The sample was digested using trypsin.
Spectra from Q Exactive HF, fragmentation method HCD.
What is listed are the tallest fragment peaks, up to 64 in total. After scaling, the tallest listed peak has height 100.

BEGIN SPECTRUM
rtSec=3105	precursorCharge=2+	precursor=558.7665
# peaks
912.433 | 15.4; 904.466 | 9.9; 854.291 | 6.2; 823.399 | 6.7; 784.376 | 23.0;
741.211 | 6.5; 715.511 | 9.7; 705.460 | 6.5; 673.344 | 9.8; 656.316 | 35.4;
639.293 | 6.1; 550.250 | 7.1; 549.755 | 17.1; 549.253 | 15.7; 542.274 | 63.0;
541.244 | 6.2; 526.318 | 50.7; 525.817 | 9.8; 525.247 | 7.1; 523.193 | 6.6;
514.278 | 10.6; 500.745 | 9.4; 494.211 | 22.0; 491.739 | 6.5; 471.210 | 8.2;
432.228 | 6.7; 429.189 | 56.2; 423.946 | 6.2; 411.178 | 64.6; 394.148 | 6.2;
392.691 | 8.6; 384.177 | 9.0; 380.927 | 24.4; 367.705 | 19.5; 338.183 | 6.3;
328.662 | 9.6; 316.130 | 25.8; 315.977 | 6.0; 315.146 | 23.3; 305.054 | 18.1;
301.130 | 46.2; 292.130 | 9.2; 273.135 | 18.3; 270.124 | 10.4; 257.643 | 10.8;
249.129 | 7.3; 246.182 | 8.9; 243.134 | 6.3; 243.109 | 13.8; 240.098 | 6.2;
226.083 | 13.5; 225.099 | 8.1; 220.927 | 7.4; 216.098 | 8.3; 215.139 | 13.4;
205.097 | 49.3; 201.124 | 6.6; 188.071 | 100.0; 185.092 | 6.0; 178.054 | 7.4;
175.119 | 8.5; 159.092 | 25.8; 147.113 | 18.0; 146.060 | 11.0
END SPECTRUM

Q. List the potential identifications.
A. {"HYQINQQW": "firm, 99%"}

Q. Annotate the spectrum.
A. {"imm. W": 159.092, "y1+": 205.097, "internal NQ": 243.109, "a2+": 273.135, "internal YQ": 292.130, "b2+": 301.130, "y2-H2O+": 315.146, "y2-NH3+": 316.130, "b5++": 328.662, "b6-NH3++": 384.177, "b6++": 392.691, "b3-H2O+": 411.178, "b3+": 429.189, "a4+": 514.278, "b4-NH3+": 525.247, "b4+": 542.274, "precursor-H2O++": 549.755, "precursor-NH3++": 550.250, "b5-NH3+": 639.293, "b5+": 656.316, "b6+": 784.376, "b7+": 912.433}

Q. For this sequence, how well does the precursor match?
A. Compared with the calculated m/z (558.7647), the error amounts to +3.2 ppm.

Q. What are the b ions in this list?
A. b2, b3, b4, b5, b6 and b7.